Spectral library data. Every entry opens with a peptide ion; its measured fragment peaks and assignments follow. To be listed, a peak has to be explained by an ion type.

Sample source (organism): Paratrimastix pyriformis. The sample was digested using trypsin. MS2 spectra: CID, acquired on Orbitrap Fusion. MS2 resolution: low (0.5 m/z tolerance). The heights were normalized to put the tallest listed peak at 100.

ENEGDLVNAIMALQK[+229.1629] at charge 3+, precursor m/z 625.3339
244.1=4 = b2
252.8=8 = y2++
309.4=8 = y3++
344.9=6 = y4++
376.3=69 = y1
377.3=13 = y1 M+1
410.4=10 = y5++
467.0=5 = y6++
471.9=5 = b9++
486.3=3 = y2-H2O
487.4=9 = y2-NH3
504.4=100 = y2
505.4=26 = y2 M+1
528.6=26 = b10++
559.7=17 = y8++
593.7=17 = b11++
609.0=19 = y9++
640.2=6 = b6-H2O
665.7=4 = y10++
686.1=79 = b13++
688.4=10 = y4
689.5=4 = y4 M+1
739.4=8 = b7-H2O
750.2=11 = b14++
751.7=4 = y12++
757.4=6 = b7
816.2=3 = y13++
819.6=9 = y5
820.6=4 = y5 M+1
942.5=8 = b9
943.6=6 = b9 M+1
1055.6=12 = b10
1186.6=4 = b11
1257.7=17 = b12
1258.8=15 = b12 M+1
Reliability: 99%